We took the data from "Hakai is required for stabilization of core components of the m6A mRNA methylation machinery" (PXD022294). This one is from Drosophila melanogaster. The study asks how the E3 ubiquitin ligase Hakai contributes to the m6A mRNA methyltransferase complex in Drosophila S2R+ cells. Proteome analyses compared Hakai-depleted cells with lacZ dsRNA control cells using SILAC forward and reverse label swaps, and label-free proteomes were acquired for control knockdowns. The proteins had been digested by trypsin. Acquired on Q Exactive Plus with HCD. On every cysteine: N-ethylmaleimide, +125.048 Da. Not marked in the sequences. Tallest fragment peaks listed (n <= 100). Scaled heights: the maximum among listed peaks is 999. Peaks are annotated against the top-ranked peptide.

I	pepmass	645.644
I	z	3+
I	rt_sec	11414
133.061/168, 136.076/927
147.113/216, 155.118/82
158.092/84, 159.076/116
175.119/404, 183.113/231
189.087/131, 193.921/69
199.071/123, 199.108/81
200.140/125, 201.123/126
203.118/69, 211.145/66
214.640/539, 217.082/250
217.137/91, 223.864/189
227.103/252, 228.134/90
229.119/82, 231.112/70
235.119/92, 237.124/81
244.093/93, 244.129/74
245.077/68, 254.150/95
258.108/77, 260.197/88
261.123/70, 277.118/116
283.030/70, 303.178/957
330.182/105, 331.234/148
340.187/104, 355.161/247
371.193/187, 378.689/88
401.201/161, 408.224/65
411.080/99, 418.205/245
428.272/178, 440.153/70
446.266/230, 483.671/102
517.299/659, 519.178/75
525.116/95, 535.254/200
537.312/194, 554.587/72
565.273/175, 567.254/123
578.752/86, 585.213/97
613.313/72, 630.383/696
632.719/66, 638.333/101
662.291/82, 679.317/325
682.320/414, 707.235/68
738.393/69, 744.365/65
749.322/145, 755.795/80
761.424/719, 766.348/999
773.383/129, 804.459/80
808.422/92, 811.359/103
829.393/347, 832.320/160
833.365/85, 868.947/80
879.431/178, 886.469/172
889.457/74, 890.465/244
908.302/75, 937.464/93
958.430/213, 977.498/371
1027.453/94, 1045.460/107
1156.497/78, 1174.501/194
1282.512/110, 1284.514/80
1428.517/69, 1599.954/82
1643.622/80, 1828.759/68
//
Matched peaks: 136.076 -> immonium Y, 147.113 -> y1, 258.108 -> int ADA, 260.197 -> y2, 331.234 -> y3, 371.193 -> int IADA, 446.266 -> y4, 517.299 -> y5, 535.254 -> b5, 578.752 -> b10-H2O++, 630.383 -> y6, 682.320 -> b6, 761.424 -> y7, 829.393 -> b7, 890.465 -> y8, 958.430 -> b8, 977.498 -> y9, 1027.453 -> b9-H2O, 1045.460 -> b9, 1156.497 -> b10-H2O, 1174.501 -> b10
Proposed peptide: GGYKEFFESEMIADALK
Certainty: firm
Other contenders: none close
PTMs: none
Chemical formula: C88H131N19O28S
Bonds covered: 12 of 16
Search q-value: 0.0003